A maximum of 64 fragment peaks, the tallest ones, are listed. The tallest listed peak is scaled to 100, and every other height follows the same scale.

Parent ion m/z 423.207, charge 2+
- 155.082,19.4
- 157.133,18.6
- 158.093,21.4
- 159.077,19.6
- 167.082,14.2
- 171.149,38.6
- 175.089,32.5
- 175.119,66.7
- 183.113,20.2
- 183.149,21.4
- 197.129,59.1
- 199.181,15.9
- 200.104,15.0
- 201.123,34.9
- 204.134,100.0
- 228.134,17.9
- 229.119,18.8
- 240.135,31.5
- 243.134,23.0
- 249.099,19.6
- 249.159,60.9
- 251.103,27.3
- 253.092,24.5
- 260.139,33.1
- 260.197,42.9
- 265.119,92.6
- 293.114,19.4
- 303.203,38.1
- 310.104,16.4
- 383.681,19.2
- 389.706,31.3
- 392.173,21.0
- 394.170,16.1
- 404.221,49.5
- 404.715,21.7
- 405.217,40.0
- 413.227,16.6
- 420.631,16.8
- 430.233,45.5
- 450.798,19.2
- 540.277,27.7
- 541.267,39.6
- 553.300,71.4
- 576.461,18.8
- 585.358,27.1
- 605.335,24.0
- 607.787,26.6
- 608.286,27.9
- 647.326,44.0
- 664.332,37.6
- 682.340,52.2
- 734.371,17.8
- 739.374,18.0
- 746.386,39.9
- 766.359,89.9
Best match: YESYVGK
How sure: strong
Other candidates: none
Theoretical neutral mass: 844.3967 Da | Backbone bonds with an ion: 4 of 6 | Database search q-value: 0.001 | Species: Aquifex aeolicus | Stretches of unproven order: S3-Y4, G6-K7
Interpreted peaks:
204.13,y2
265.12,a2
293.11,b2
303.20,y3
553.30,y5
664.33,y6-H2O
682.34,y6

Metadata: The analysed material came from Aquifex aeolicus. Sample conditions: strain: VF5; material: cells; medium: SME mineral medium with thiosulfate under H2/CO2; time: late exponential phase; extract: total protein extract (5% SDS), S-Trap digestion. Proteolysis was carried out with trypsin. The peptide ions were fragmented by HCD; the mass spectrometer was Q Exactive.